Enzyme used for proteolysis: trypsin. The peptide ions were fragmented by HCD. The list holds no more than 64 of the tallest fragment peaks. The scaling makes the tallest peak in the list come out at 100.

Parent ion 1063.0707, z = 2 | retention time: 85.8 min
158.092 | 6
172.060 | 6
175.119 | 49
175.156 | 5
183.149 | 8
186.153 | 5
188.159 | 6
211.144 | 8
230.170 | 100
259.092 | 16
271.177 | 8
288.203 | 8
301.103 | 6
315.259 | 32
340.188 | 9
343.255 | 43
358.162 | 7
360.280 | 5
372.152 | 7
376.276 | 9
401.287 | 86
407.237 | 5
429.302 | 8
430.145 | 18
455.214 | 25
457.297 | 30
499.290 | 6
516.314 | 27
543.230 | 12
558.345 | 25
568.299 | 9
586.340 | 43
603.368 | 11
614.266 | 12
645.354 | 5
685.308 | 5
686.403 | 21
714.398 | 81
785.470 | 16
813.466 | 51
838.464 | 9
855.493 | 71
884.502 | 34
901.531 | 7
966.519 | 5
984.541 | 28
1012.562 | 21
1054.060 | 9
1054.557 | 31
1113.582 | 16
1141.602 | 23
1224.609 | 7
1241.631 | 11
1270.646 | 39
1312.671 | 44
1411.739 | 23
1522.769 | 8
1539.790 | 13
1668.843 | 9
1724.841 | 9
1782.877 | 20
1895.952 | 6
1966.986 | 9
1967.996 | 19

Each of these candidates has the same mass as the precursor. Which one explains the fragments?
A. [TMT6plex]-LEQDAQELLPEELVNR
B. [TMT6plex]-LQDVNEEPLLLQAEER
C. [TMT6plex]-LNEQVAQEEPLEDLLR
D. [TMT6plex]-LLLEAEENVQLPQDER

Answer: C, [TMT6plex]-LNEQVAQEEPLEDLLR. Matched b and y ion counts: 3 for A, 5 for B, 24 for C and 3 for D.

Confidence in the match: secure
Peak assignments: 175.119 = y(1), 288.203 = y(2), 401.287 = y(3), 516.314 = y(4), 645.354 = y(5), 855.493 = y(7), 984.541 = y(8), 1113.582 = y(9), 1241.631 = y(10), 1312.671 = y(11), 1411.739 = y(12), 1539.790 = y(13), 1668.843 = y(14), 1782.877 = y(15), 343.255 = b(1), 457.297 = b(2), 586.340 = b(3), 714.398 = b(4), 813.466 = b(5), 884.502 = b(6), 1012.562 = b(7), 1141.602 = b(8), 1270.646 = b(9), 1724.841 = b(13), 158.092 = y(1)-NH3, 271.177 = y(2)-NH3, 499.290 = y(4)-NH3, 838.464 = y(7)-NH3, 966.519 = y(8)-H2O, 1224.609 = y(10)-NH3, 1522.769 = y(13)-NH3, 315.259 = a(1), 429.302 = a(2), 558.345 = a(3), 686.403 = a(4), 785.470 = a(5), 1054.060 = p-H2O²⁺, 1054.557 = p-NH3²⁺, 183.149 = int(PL-CO), 211.144 = int(PL), 259.092 = int(EE), 340.188 = int(EPL), 358.162 = int(LED), 372.152 = int(NEQ), 455.214 = int(PLED), 568.299 = int(PLEDL), 230.170 = tag ion